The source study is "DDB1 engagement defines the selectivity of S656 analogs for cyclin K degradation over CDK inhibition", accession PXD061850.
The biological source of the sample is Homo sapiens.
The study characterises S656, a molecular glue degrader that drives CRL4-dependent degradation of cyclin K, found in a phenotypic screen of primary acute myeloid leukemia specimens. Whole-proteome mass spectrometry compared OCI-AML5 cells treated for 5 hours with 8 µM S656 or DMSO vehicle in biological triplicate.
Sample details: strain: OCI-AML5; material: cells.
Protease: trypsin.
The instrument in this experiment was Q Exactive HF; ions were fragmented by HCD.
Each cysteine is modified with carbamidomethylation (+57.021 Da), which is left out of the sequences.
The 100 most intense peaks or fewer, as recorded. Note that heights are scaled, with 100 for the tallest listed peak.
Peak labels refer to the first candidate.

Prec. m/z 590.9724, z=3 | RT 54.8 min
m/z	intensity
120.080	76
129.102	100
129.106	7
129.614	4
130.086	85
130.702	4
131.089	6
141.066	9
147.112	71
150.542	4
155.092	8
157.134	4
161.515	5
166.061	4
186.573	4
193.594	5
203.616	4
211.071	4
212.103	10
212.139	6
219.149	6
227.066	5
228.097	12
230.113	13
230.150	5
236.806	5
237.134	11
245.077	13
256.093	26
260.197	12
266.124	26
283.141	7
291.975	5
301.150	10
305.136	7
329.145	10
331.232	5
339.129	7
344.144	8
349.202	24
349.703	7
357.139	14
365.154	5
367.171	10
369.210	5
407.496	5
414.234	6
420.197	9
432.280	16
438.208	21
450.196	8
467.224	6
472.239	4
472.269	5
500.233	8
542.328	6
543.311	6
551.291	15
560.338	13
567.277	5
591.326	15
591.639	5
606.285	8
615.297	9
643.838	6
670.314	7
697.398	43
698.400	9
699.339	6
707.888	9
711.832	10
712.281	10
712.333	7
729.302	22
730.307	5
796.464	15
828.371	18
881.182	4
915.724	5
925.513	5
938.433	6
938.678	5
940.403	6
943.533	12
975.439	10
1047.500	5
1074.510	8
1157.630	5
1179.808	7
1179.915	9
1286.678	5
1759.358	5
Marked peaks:
y1 +K 147.112
y2 +I 260.197
y3 +A 331.232
y4 +T 432.280
y5 +Q 560.338
y6 +H 697.398
y6^2+ 349.202
y7 +V 796.464
y8 +F 943.533
y8^2+ 472.269
y10 +DV 1157.630
y11 +E 1286.678
y11^2+ 643.838
y12^2+ +K 707.888
b1 +(+26)-N 141.066
b2 +D 256.093
b3 +T 357.139
b6 +KED 729.302
b6^2+ 365.154
b7 +V 828.371
b8 +F 975.439
b9 +V 1074.510
b10^2+ +H 606.285
b11^2+ +Q 670.314
y1-H2O 129.102
y1-NH3 130.086
y5-H2O 542.328
y5-NH3 543.311
y8-H2O 925.513
b3-H2O 339.129
b4-H2O 467.224
b6-NH3 712.281
b12-H2O^2+ 711.832
a2 228.097
a3 329.145
QT-H2O internal 212.103
TK-H2O internal 212.139
ED-H2O internal 227.066
QT internal 230.113
TK internal 230.150
VH internal 237.134
ED internal 245.077
HQ internal 266.124
QTA-H2O internal 283.141
QTA internal 301.150
EDV internal 344.144
HQT internal 367.171
QTAI internal 414.234
HQTA internal 438.208
KEDV internal 472.239
Imm-F 120.080
y1-NH3 M+1 131.089
y6^2+ M+1 349.703
y6 M+1 698.400
b12-H2O^2+ M+1 712.333
b6 M+1 730.307
Top candidate: (+26)-NDTKEDVFVHQTAIK
How sure: fairly confident
Modifications: an acetaldehyde adduct on the N-terminus; Explained intensity: 80%; Bonds covered: 14 of 14; Measured neutral mass: 1769.895 Da